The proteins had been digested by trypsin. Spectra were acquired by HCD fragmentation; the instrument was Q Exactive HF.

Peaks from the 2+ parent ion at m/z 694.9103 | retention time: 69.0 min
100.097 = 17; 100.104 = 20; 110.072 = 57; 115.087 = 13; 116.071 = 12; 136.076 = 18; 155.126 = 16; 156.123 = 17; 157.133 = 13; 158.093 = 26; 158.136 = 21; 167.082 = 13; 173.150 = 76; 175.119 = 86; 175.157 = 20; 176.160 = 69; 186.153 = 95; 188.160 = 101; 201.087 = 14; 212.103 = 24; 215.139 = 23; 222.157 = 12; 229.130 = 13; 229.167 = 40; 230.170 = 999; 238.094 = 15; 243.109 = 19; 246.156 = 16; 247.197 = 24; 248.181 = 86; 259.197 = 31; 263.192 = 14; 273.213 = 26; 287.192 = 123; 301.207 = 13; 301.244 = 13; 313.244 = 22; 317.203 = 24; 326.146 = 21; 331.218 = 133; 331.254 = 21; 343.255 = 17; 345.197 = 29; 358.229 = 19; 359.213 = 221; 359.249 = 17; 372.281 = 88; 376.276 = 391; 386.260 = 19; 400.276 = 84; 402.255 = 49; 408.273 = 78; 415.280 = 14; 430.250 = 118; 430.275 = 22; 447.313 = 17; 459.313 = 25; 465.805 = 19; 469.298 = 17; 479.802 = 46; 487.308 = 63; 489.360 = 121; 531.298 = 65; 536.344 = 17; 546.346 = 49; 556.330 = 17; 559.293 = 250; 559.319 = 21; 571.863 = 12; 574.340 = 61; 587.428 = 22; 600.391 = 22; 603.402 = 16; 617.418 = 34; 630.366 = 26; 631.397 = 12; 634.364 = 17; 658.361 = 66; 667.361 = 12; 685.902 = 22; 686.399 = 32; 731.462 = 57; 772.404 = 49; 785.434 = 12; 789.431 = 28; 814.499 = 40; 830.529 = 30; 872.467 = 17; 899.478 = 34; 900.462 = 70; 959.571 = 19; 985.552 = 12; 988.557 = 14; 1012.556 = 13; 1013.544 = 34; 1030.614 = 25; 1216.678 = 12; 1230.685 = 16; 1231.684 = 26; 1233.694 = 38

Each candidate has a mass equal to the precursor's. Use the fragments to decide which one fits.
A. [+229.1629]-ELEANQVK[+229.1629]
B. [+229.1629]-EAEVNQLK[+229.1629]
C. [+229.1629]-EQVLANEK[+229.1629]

Pick B, [+229.1629]-EAEVNQLK[+229.1629].

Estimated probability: 0.99
Matched peaks: 376.276: y1+ | 489.360: y2+ | 617.418: y3+ | 731.462: y4+ | 830.529: y5+ | 959.571: y6+ | 1030.614: y7+ | 359.213: b1+ | 430.250: b2+ | 559.293: b3+ | 658.361: b4+ | 772.404: b5+ | 900.462: b6+ | 1013.544: b7+ | 359.249: y1-NH3+ | 600.391: y3-NH3+ | 331.218: a1+ | 402.255: a2+ | 531.298: a3+ | 630.366: a4+ | 872.467: a6+ | 985.552: a7+ | 685.902: precursor-H2O++ | 686.399: precursor-NH3++ | 230.170: cleaved tag